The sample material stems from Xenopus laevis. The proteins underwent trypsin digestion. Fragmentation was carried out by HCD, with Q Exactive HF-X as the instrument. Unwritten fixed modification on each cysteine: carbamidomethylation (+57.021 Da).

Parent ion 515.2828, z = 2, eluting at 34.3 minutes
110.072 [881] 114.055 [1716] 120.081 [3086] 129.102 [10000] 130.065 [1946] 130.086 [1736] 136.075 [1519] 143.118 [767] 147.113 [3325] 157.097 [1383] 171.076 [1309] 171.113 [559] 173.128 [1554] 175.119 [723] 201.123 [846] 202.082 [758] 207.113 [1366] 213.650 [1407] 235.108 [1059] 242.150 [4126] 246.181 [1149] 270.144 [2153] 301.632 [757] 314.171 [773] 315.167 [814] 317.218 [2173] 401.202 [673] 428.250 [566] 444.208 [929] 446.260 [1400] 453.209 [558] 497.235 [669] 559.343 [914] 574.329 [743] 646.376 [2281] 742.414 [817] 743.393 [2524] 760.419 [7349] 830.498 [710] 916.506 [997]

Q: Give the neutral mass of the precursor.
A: 1028.551 Da, where the mass equals 2 times (m/z − 1.00728).

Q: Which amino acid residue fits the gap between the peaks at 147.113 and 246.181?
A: A difference of 99.068 is observed; it matches valine (V), residue mass 99.068.

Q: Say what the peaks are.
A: y1 = 147.113, y2 = 246.181, y3 = 317.218, y4 = 446.260, y5 = 559.343, y6 = 646.376, y7 = 760.419, y9 = 916.506, b1 = 114.055, b2 = 171.076, b3 = 270.144, y1-H2O = 129.102, y1-NH3 = 130.086, y4-H2O = 428.250, y7-H2O = 742.414, y7-NH3 = 743.393, b5-H2O = 453.209, a3 = 242.150, int. AV-CO = 143.118, int. GV = 157.097, int. AV = 171.113, int. SL-CO = 173.128, int. SL = 201.123, int. NS = 202.082, int. LEA = 314.171, int. NSL = 315.167, int. SLEA = 401.202, int. NSLE = 444.208

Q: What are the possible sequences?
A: [+42.0106]-AGVNSLEAVK
Confidence: 99%

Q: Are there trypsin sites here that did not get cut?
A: No.